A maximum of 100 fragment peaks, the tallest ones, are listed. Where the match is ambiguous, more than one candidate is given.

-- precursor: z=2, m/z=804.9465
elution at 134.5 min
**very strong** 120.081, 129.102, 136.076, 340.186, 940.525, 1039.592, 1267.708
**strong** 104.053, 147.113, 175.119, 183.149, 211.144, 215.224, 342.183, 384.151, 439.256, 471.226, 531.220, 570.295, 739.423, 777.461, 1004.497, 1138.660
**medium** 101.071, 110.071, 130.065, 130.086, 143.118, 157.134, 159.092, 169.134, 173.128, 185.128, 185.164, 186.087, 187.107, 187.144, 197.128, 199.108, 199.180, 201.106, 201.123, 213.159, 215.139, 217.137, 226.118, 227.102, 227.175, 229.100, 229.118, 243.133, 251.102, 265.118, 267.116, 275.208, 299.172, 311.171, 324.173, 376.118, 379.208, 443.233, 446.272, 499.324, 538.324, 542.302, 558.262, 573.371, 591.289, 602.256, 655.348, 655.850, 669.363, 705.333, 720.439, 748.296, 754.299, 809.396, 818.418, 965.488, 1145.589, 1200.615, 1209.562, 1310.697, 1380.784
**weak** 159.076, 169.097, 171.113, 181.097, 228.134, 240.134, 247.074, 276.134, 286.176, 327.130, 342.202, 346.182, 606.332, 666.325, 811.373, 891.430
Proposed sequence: MPLEVVYGFANLKK
Estimated confidence: 0.50
Other possibilities: MPIEVVYGFANLKK 0.50
The I/L forms fit the peaks equally well.
Precursor neutral mass: 1607.878 Da
Peak annotations (top candidate): [(940.525, "y8"), (1039.592, "y9"), (129.102, "y1-H2O"), (136.076, "imm. Y"), (120.081, "imm. F"), (340.186, "internal-PLE"), (1267.708, "y11"), (342.183, "b3"), (471.226, "b4"), (183.149, "internal-PL-CO"), (1138.660, "y10"), (777.461, "y7"), (439.256, "internal-PLEV"), (147.113, "y1"), (570.295, "b5"), (739.423, "y13 2+"), (104.053, "imm. M"), (211.144, "internal-PL"), (201.106, "a2"), (1380.784, "y12"), (229.100, "b2"), (130.086, "y1-NH3"), (243.133, "internal-LE"), (215.139, "internal-LE-CO"), (201.123, "internal-EV-CO"), (275.208, "y2"), (538.324, "internal-PLEVV"), (669.363, "b6"), (542.302, "a5"), (186.087, "internal-AN"), (229.118, "internal-EV"), (299.172, "internal-ANL"), (443.233, "a4"), (573.371, "y5"), (720.439, "y6"), (324.173, "b3-H2O"), (228.134, "internal-NL"), (342.202, "internal-LEV"), (276.134, "internal-GFA")]

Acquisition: Sample conditions: organism: microbial mat metagenome (Epsilon- and Gammaproteobacteria); material: filamentous microbial biofilm; setting: shallow-water marine gas vent, about 3 m depth; extract: total protein, Laemmli buffer and urea, in-gel trypsin digest; method: label-free nanoLC-MS/MS, C18, Q Exactive HF, data-dependent acquisition. For digestion, trypsin was used.